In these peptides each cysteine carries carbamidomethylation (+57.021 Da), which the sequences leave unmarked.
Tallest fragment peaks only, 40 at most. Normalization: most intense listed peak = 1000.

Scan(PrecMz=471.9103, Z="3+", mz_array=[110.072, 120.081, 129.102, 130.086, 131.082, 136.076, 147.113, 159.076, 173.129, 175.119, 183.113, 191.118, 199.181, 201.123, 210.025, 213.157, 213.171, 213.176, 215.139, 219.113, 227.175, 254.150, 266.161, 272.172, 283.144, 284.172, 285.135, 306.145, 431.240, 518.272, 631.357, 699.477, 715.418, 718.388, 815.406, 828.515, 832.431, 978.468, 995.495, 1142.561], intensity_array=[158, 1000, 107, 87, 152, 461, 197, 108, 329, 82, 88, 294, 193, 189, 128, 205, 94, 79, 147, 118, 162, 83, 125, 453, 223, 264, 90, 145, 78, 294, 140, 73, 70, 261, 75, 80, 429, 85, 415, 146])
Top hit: LSAFYNSLSFHK [99%]
Modified residues: none | Molecular formula: C67H96N16O18 | Theoretical neutral mass: 1412.7089 Da | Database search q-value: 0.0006 | Protein: FACT complex subunit (LOC107813364, A0A1S4BYX8) | Neutral mass: 1412.709 Da | Order taken from the database: L1-S2
Identified fragments: 110.072 H immonium | 120.081 F immonium | 129.102 y1-H2O | 130.086 y1-NH3 | 131.082 int(SA-CO) | 136.076 Y immonium | 147.113 y1 | 159.076 int(SA) | 173.129 a2 | 183.113 b2-H2O | 191.118 int(AF-CO) | 201.123 b2 | 219.113 int(AF) | 254.150 b3-H2O | 266.161 y2-H2O | 284.172 y2 | 285.135 int(FH) | 306.145 int(SAF) | 431.240 y3 | 518.272 y4 | 631.357 y5 | 718.388 y6 | 815.406 y7-NH3 | 832.431 y7 | 978.468 y8-NH3 | 995.495 y8 | 1142.561 y9

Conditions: The origin of the sample is Nicotiana benthamiana. Sample details: material: leaf; extract: streptavidin-enriched biotinylated proteins; treatment: biotin labelling; method: Q Exactive HF, top7; pooled peak list. Digestion enzyme: trypsin. Fragment m/z values are singly charged equivalents where a charge could be assigned, and as recorded otherwise.